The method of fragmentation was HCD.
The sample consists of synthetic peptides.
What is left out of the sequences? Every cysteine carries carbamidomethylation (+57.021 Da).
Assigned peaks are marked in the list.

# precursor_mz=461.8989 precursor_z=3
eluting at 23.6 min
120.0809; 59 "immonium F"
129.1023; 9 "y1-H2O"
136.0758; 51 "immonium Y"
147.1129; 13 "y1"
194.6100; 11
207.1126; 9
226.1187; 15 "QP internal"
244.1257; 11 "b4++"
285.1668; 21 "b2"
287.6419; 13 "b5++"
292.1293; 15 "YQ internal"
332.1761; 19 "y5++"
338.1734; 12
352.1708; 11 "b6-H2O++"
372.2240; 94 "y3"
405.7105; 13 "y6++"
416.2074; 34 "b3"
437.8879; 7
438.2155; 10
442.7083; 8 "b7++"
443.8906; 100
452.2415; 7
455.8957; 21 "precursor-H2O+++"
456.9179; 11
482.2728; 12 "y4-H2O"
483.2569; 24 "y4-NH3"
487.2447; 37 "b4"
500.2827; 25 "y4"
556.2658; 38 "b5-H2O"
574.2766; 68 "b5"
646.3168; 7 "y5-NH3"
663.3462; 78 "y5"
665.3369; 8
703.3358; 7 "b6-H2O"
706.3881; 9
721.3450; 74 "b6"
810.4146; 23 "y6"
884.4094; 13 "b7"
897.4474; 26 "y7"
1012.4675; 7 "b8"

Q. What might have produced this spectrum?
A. RQMASFYQPQK
Confidence: confident

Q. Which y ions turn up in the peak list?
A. y1, y3, y4, y5, y6 and y7.

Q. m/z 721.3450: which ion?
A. The peak at m/z 721.3450 belongs to b6, i.e. the first 6 residues (RQMASF), charge 1+.

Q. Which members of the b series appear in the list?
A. b2, b3, b4, b5, b6, b7 and b8.